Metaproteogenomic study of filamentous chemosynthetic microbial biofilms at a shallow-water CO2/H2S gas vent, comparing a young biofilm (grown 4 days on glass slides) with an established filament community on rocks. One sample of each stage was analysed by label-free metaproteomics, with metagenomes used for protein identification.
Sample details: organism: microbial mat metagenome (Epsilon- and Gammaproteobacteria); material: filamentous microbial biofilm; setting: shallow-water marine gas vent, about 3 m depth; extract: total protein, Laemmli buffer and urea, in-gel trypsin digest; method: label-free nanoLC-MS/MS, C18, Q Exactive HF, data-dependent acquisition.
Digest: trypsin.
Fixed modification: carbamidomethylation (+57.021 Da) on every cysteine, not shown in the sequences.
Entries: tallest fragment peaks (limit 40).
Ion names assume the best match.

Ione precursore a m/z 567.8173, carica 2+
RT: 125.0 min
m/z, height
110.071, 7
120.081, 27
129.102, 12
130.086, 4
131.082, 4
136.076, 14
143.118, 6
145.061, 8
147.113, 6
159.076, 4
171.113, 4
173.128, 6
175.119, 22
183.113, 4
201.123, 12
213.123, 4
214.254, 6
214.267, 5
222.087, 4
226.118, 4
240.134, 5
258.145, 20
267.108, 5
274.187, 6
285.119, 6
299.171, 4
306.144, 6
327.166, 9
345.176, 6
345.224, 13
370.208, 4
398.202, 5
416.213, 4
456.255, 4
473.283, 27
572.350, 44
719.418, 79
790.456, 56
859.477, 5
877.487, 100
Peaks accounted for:
  175.12 y1
  274.19 y2
  345.22 y3
  473.28 y4
  572.35 y5
  719.42 y6
  790.46 y7
  877.49 y8
  145.06 b2
  258.15 b3
  345.18 b4
  416.21 b5
  456.26 y4-17
  859.48 y8-18
  240.13 b3-18
  327.17 b4-18
  398.20 b5-18
  131.08 int(SA-28)
  143.12 int(GL-28)
  159.08 int(SA)
  171.11 int(GL)
  173.13 int(LS-28)
  183.11 int(LS-18)
  201.12 int(LS)
  299.17 int(VQA)
  306.14 int(SAF)
  120.08 immonium F
Ranked matches: {"SGLSAFVQAVR": "almost certain, 99%"}
Theoretical neutral mass: 1133.6193 Da
Bond coverage: 9 of 10
Precursor neutral mass: 1133.620 Da
Stretches of unproven order: S1-G2